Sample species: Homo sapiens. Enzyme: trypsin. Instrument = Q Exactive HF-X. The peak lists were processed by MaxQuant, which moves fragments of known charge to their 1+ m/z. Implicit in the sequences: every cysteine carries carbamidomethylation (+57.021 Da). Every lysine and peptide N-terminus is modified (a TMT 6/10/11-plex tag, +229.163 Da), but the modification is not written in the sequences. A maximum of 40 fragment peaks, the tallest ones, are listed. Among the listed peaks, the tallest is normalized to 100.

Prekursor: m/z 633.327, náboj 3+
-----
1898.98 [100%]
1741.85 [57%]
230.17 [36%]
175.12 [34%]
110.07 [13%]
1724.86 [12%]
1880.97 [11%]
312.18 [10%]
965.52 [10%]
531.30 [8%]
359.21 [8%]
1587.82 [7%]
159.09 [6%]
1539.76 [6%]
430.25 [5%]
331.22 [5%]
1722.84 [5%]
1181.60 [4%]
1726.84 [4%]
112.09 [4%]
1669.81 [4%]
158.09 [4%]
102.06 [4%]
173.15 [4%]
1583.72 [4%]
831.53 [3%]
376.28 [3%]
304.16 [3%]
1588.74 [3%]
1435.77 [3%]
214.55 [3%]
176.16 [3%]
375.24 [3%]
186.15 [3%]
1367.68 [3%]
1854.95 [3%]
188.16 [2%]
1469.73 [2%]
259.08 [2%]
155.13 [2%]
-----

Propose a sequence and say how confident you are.
EATWSEGSKSSDR
Est. probability: 0.99

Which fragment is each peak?
mz,ion
175.12,y1
965.52,y7
1181.60,y9
1367.68,y10
1539.76,y12
359.21,b1
430.25,b2
531.30,b3
158.09,y1-NH3
331.22,a1
102.06,imm E
112.09,imm R-NH3
159.09,imm W
230.17,tag ion

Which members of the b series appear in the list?
b1, b2 and b3.

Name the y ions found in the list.
y1, y7, y9, y10 and y12.